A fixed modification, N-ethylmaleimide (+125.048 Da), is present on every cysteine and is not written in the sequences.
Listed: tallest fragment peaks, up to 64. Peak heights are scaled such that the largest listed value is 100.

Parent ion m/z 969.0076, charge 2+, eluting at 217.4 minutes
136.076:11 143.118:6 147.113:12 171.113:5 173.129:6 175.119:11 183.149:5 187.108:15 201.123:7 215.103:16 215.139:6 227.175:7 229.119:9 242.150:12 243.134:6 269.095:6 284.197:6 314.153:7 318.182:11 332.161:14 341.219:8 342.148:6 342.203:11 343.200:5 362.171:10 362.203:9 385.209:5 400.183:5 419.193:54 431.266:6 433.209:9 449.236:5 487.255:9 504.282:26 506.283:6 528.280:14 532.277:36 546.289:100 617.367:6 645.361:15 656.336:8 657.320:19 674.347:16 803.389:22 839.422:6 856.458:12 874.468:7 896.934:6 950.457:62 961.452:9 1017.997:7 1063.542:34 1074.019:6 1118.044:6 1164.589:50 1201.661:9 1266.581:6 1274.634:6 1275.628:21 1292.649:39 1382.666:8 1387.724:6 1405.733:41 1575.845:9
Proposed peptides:
- DVFGLLQTIFEQPSSQK (0.99)
Modified residues: none
Elemental formula: C88H137N21O28
Monoisotopic mass: 1935.9942 Da
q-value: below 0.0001
From protein: Telomere-associated protein RIF1 (Rif1, Q9XZ34)
Location: 597-613
Organism: Drosophila melanogaster
Residues the ladder does not order: D1-V2, S15-Q16
Fragment matches: 147.113 y1, 362.203 y3, 449.236 y4, 546.289 y5, 674.347 y6, 803.389 y7, 950.457 y8, 1063.542 y9, 1164.589 y10, 1292.649 y11, 1405.733 y12, 1575.845 y14, 215.103 b2, 362.171 b3, 419.193 b4, 532.277 b5, 645.361 b6, 874.468 b8, 528.280 y5-H2O, 656.336 y6-H2O, 657.320 y6-NH3, 1274.634 y11-H2O, 1275.628 y11-NH3, 1387.724 y12-H2O, 856.458 b8-H2O, 187.108 a2, 504.282 a5, 617.367 a6, 143.118 GL-CO internal, 171.113 GL internal, 215.139 TI internal, 227.175 LL internal, 242.150 LQ internal, 284.197 GLL internal, 318.182 FGL internal, 343.200 LQT internal, 400.183 QPSS internal, 431.266 FGLL internal

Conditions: The origin of the sample is Drosophila melanogaster. The sample: strain: S2R+; material: cells; genotype: control knockdown (lacZ dsRNA). The peptides result from digestion with trypsin. Acquired on Q Exactive Plus with HCD.